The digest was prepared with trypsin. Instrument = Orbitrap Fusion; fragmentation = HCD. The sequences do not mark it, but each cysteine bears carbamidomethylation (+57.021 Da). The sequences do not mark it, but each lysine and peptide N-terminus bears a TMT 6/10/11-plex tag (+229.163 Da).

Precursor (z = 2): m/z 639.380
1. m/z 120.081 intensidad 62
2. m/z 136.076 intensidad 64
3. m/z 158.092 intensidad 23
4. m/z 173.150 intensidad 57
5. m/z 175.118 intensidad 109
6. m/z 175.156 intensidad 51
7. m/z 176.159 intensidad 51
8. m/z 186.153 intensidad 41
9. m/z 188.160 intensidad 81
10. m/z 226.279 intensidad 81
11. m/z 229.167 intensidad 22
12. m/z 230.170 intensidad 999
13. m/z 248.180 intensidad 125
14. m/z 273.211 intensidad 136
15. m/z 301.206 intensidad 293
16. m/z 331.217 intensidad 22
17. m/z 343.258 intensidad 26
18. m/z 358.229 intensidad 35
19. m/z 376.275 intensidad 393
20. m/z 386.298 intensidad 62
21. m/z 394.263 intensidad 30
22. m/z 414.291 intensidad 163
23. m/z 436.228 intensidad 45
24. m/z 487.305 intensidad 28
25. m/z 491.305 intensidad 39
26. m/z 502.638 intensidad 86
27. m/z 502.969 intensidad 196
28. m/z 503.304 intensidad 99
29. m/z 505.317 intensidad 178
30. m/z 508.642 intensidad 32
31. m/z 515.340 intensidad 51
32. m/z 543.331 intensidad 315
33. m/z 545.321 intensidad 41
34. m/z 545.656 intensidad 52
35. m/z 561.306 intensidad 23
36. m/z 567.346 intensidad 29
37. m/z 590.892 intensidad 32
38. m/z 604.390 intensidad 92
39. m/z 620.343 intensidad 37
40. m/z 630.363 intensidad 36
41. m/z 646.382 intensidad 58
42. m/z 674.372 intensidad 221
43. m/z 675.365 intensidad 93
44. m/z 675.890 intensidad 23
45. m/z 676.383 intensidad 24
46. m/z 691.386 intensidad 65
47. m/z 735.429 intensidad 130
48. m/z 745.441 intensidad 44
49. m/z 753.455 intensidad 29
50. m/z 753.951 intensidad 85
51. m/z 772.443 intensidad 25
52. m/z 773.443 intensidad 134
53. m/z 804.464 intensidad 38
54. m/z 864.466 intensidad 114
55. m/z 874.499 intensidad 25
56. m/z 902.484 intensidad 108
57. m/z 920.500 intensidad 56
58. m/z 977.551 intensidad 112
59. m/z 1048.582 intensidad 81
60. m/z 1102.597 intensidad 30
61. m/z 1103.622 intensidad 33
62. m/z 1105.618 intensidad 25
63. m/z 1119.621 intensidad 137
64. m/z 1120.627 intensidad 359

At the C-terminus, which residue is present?
It is lysine (K).

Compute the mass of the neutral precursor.
Mass (neutral) 1276.745 Da, computed as (m/z − 1.00728) × 2.

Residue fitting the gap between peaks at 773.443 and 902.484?
Delta = 129.041; match: glutamate (E) (residue mass 129.043).

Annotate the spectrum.
230.170 is tag ion; 273.211 is a1; 301.206 is b1; 376.275 is y1; 386.298 is a2; 414.291 is b2; 487.305 is y2-18; 505.317 is y2; 515.340 is a3; 543.331 is b3; 604.390 is y3; 646.382 is a4; 674.372 is b4; 735.429 is y4; 745.441 is a5; 773.443 is b5; 864.466 is y5; 902.484 is b6; 977.551 is y6

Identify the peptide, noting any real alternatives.
ALEMVEK (very high)

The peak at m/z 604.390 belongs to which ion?
Identity of m/z 604.390: y3 - the last 3 residues (VEK), charge 1+.

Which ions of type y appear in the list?
y1, y2, y3, y4, y5 and y6.